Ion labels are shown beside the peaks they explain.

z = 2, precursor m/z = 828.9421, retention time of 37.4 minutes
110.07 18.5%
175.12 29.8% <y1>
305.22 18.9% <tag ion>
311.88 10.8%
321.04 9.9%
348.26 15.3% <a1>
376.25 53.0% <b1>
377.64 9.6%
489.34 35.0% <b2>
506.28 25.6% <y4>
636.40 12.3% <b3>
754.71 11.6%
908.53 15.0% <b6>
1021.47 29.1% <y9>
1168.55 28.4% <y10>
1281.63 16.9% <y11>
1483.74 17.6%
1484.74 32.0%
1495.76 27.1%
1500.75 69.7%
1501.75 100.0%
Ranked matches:
- (tmtpro)-AIFGSQNEMVTR | 99%
Mods: a TMTpro tag on the N-terminus
Chemical formula: C65[13C]7H118N18[15N]2O22S
Monoisotopic mass: 1655.8626 Da
Precursor error: +4.3 ppm
Explained intensity: 48%
Backbone bonds with an ion: 6 of 11
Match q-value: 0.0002
Organism: Mus musculus
Observed mass: 1655.870 Da
Order taken from the database: G4-Q6, N7-E8, M9-T11

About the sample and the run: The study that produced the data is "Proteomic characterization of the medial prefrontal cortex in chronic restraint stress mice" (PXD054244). The sample under study is from Mus musculus. Sample conditions: material: medial prefrontal cortex. Protease: trypsin. MS instrument: Orbitrap Fusion Lumos.